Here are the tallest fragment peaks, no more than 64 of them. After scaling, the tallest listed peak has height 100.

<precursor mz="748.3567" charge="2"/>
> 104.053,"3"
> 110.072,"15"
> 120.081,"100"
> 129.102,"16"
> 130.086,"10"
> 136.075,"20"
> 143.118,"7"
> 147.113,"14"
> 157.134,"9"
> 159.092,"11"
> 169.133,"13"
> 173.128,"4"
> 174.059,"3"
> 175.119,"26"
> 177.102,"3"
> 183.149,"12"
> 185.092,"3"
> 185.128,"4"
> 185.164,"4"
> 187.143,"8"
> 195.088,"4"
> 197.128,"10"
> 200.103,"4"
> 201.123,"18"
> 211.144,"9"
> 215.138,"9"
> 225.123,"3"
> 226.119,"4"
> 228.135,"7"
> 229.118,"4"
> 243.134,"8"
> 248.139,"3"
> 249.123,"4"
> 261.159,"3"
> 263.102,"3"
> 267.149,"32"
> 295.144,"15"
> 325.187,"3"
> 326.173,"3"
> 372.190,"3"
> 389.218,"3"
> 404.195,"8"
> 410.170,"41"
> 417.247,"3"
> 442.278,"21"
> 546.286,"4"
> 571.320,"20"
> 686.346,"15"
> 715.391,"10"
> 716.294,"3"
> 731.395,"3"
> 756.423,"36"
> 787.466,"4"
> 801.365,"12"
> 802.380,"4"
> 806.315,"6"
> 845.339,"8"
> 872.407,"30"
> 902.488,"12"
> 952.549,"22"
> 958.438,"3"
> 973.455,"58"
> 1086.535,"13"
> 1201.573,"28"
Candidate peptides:
  FFDITADDEPLGR	99%
Modifications: none
Calculated mass: 1494.6991 Da
Mass error: -0.2 ppm
Intensity explained: 60%
Cleavages seen: 9 of 12
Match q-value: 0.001
Species: Mus musculus
Precursor neutral mass: 1494.699 Da
Termini: one end was not made by the enzyme
Residues the ladder does not order: P10-G12
Peak annotations:
> 104.053,"3" (unknown)
> 110.072,"15" (unknown)
> 120.081,"100" (imm F)
> 129.102,"16" (unknown)
> 130.086,"10" (unknown)
> 136.075,"20" (unknown)
> 143.118,"7" (unknown)
> 147.113,"14" (unknown)
> 157.134,"9" (unknown)
> 159.092,"11" (unknown)
> 169.133,"13" (unknown)
> 173.128,"4" (unknown)
> 174.059,"3" (unknown)
> 175.119,"26" (y1)
> 177.102,"3" (unknown)
> 183.149,"12" (internal PL-CO)
> 185.092,"3" (unknown)
> 185.128,"4" (unknown)
> 185.164,"4" (unknown)
> 187.143,"8" (internal IT-CO)
> 195.088,"4" (unknown)
> 197.128,"10" (internal IT-H2O)
> 200.103,"4" (unknown)
> 201.123,"18" (internal DI-CO)
> 211.144,"9" (internal PL)
> 215.138,"9" (internal IT)
> 225.123,"3" (unknown)
> 226.119,"4" (unknown)
> 228.135,"7" (unknown)
> 229.118,"4" (internal DI)
> 243.134,"8" (unknown)
> 248.139,"3" (unknown)
> 249.123,"4" (unknown)
> 261.159,"3" (unknown)
> 263.102,"3" (internal FD)
> 267.149,"32" (a2)
> 295.144,"15" (b2)
> 325.187,"3" (unknown)
> 326.173,"3" (unknown)
> 372.190,"3" (unknown)
> 389.218,"3" (unknown)
> 404.195,"8" (unknown)
> 410.170,"41" (b3)
> 417.247,"3" (unknown)
> 442.278,"21" (y4)
> 546.286,"4" (unknown)
> 571.320,"20" (y5)
> 686.346,"15" (y6)
> 715.391,"10" (unknown)
> 716.294,"3" (unknown)
> 731.395,"3" (unknown)
> 756.423,"36" (unknown)
> 787.466,"4" (unknown)
> 801.365,"12" (y7)
> 802.380,"4" (unknown)
> 806.315,"6" (unknown)
> 845.339,"8" (unknown)
> 872.407,"30" (y8)
> 902.488,"12" (unknown)
> 952.549,"22" (unknown)
> 958.438,"3" (unknown)
> 973.455,"58" (y9)
> 1086.535,"13" (y10)
> 1201.573,"28" (y11)

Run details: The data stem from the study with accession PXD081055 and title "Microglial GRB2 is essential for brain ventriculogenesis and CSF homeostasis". Species of origin: Mus musculus. The study asks how loss of the adaptor protein GRB2 in microglia affects brain development and cerebrospinal fluid homeostasis. Whole brains from control (Grb2 fl/fl) mice and hydrocephalic mice with microglia-specific Grb2 deletion (Cx3cr1-Cre Grb2 fl/fl) were compared by label-free proteomics. Experimental condition: material: whole brain; genotype: microglia-specific Grb2 knockout (Cx3cr1-Cre Grb2 fl/fl); health: hydrocephalus. The digestion used trypsin. Acquired on Q Exactive Plus with HCD.